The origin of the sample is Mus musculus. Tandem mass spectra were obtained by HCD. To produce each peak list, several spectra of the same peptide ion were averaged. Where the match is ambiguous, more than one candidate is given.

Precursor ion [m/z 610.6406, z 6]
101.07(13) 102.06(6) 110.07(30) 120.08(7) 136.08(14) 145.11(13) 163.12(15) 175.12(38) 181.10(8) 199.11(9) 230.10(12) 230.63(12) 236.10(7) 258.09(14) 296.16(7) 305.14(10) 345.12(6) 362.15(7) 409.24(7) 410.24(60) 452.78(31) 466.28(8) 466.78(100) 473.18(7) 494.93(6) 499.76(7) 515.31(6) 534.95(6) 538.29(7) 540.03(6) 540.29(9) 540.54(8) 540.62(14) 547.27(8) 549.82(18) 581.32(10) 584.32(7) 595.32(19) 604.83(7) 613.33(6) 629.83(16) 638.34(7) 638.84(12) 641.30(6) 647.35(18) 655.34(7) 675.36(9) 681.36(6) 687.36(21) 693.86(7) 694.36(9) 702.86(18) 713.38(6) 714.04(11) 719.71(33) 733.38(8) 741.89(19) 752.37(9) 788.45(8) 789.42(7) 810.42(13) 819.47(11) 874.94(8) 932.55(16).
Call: (itraq4)-C(cam)IEK(itraq4)IPC(cam)SQPPTIEHGSINLPRS(ph)SEERR (about even, 50%); or (itraq4)-C(cam)IEK(itraq4)IPC(cam)SQPPTIEHGSINLPRSS(ph)EERR (about even, 45%)
Protein: Complement factor H (Cfh, P06909)
Residues: 861-888
Taxon: Mus musculus
Peak identities (top candidate):
ion	m/z
b5²⁺	466.78
b4²⁺	410.24
y1	175.12
imm. H	110.07
b7²⁺	595.32
y13-H3PO4²⁺	741.89
b9²⁺	702.86
b8-H2O²⁺	629.83
b5	932.55
PC(cam) internal	258.09
tag ion	145.11
y14-H3PO4²⁺	810.42
imm. Q	101.07
PC(cam)-CO internal	230.10
y3²⁺	230.63
b8²⁺	638.84
b4	819.47
b1	305.14
b9-H2O²⁺ 13C	694.36
PT internal	199.11
y19³⁺	752.37
PT-H2O internal	181.10
y15-H3PO4²⁺	874.94
b3	547.27
y8-H3PO4²⁺	499.76
PPTIE internal	538.29
b9-H2O²⁺	693.86
PPT internal	296.16
PPTI internal	409.24
PC(cam)SQ internal	473.18
PC(cam)S internal	345.12
y12-H3PO4²⁺	713.38
imm. E	102.06
y10-H3PO4²⁺	613.33